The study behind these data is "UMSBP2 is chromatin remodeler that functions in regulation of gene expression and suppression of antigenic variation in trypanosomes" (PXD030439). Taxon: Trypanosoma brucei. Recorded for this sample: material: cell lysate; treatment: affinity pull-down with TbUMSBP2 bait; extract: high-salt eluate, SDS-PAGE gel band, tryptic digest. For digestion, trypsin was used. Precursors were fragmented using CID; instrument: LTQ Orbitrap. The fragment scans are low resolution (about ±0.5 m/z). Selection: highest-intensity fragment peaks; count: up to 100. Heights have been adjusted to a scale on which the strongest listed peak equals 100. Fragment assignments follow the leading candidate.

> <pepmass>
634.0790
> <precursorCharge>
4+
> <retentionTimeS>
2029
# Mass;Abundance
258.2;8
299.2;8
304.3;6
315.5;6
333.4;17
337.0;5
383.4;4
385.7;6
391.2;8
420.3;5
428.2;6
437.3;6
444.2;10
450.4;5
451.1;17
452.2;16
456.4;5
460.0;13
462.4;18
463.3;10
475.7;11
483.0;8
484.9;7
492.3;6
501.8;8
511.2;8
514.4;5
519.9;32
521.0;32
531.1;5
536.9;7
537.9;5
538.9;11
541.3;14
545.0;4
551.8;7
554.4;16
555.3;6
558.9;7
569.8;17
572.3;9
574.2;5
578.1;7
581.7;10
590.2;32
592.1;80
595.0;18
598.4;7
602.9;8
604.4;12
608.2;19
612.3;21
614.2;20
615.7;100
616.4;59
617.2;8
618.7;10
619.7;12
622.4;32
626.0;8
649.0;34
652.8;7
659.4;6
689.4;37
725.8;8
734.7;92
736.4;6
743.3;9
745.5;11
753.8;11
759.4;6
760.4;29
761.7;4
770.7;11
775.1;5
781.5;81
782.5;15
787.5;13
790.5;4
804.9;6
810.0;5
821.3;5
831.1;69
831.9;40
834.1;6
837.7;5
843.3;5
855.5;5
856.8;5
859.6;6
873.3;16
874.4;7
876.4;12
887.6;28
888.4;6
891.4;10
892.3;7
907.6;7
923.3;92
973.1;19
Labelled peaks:
* 333.4 = y(3)
* 462.4 = y(4)
* 590.2 = y(5)
* 689.4 = y(6)
* 760.4 = y(7)
* 873.3 = y(8)
* 745.5 = y(14)²⁺
* 492.3 = b(4)
* 781.5 = b(14)²⁺
* 831.1 = b(15)²⁺
* 887.6 = b(16)²⁺
* 592.1 = b(16)³⁺
* 923.3 = b(17)²⁺
* 615.7 = b(17)³⁺
* 649.0 = b(18)³⁺
* 734.7 = b(20)³⁺
* 258.2 = y(2)-H2O
* 855.5 = y(8)-H2O
* 572.3 = y(5)-H2O or b(10)²⁺
* 874.4 = y(8) iso1
Sequence: RGDYIP[+15.9949]GLRVDGMDVLAVQEGTR (0.55); else RGDYIPGLRVDGM[+15.9949]DVLAVQEGTR (0.45)
The site of the modification is ambiguous.
Taxon: Trypanosoma brucei; Neutral mass: 2532.287 Da